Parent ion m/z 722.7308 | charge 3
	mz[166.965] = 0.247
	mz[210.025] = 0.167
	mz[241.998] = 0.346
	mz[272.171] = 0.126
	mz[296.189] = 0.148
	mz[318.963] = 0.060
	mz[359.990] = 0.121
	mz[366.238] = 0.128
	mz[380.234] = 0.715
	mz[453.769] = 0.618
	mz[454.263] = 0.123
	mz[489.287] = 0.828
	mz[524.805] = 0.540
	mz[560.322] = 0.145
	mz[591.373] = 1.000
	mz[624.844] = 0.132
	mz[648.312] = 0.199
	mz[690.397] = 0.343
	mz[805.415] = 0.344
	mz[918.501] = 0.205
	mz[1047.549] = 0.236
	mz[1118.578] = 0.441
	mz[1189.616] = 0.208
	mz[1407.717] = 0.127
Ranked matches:
* RILAHPAFAAAELDTGFIPR (prob. 75%)
* RIIAHPAFAAAELDTGFIPR (prob. 25%)
Measured neutral mass: 2165.171 Da
What each peak is for the first candidate:
	mz[166.965] = 0.247 "unknown"
	mz[210.025] = 0.167 "unknown"
	mz[241.998] = 0.346 "unknown"
	mz[272.171] = 0.126 "y2"
	mz[296.189] = 0.148 "b5^2"
	mz[318.963] = 0.060 "unknown"
	mz[359.990] = 0.121 "unknown"
	mz[366.238] = 0.128 "unknown"
	mz[380.234] = 0.715 "b7^2"
	mz[453.769] = 0.618 "b8^2"
	mz[454.263] = 0.123 "unknown"
	mz[489.287] = 0.828 "b9^2"
	mz[524.805] = 0.540 "b10^2"
	mz[560.322] = 0.145 "b11^2"
	mz[591.373] = 1.000 "b5"
	mz[624.844] = 0.132 "b12^2"
	mz[648.312] = 0.199 "unknown"
	mz[690.397] = 0.343 "y6"
	mz[805.415] = 0.344 "y7"
	mz[918.501] = 0.205 "y8"
	mz[1047.549] = 0.236 "y9"
	mz[1118.578] = 0.441 "y10"
	mz[1189.616] = 0.208 "y11"
	mz[1407.717] = 0.127 "y13"

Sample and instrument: The sample was sourced from Pseudomonas putida KT2440. Experimental condition: strain: PaW85 (KT2440 isogenic); material: whole cells; genotype: truA deletion; medium: M9 glucose + casamino acids; time: mid-log phase. Proteolysis was carried out with trypsin. Run on LTQ Orbitrap XL.